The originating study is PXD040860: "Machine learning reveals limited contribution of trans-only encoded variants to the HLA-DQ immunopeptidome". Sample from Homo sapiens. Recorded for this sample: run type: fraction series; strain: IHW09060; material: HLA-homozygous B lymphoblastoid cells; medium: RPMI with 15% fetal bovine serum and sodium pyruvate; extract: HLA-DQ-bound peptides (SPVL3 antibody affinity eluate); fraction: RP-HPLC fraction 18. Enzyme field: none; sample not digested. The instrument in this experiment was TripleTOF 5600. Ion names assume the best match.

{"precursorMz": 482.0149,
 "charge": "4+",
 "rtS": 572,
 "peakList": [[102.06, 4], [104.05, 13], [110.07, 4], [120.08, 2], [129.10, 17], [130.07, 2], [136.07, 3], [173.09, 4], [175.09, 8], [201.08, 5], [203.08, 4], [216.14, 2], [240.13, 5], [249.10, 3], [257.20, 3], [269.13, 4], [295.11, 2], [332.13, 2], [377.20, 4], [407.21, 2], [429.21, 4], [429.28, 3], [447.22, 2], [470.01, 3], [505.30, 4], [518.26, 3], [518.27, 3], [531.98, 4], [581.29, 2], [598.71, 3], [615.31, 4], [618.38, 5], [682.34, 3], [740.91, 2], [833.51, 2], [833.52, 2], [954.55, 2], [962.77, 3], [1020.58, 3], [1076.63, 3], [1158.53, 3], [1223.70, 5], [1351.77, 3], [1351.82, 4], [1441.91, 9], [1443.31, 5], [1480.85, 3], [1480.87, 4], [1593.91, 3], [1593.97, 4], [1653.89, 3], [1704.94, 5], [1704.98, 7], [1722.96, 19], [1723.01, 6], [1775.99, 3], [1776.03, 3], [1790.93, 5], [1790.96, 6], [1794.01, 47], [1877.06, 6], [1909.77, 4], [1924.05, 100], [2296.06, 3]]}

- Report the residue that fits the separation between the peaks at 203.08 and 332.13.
  Gap of 129.05 observed, consistent with residue mass 129.04 for glutamate (E).

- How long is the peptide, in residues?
  Length: 16 residues.

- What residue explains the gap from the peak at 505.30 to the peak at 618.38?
  The interval measures 113.08 and matches leucine or isoleucine (L/I), residue mass 113.08.

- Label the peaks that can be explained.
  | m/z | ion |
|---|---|
| 249.10 | y2 +TE |
| 377.20 | y3 +K |
| 505.30 | y4 +K |
| 618.38 | y5 +L |
| 833.51 | y7 +SK |
| 1076.63 | y9 +DK |
| 1223.70 | y10 +F |
| 1351.77 | y11 +K |
| 1480.85 | y12 +E |
| 740.91 | y12^2 |
| 1593.91 | y13 +I |
| 531.98 | y13^3 |
| 1722.96 | y14 +E |
| 1794.01 | y15 +A |
| 203.08 | b2 +MA |
| 332.13 | b3 +E |
| 1704.94 | y14-H2O |
| 1775.99 | y15-H2O |
| 581.29 | b10-H2O^2 |
| 175.09 | a2 |
| 102.06 | immonium E |
| 104.05 | immonium M |
| 120.08 | immonium F |

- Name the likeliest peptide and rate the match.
  MAEIEKFDKSKLKKTE (prob. 99%)

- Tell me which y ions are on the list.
  y2, y3, y4, y5, y7, y9, y10, y11, y12, y13, y14 and y15.

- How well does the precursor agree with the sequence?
  By calculation the m/z is 482.0158, which means an error of -1.8 ppm.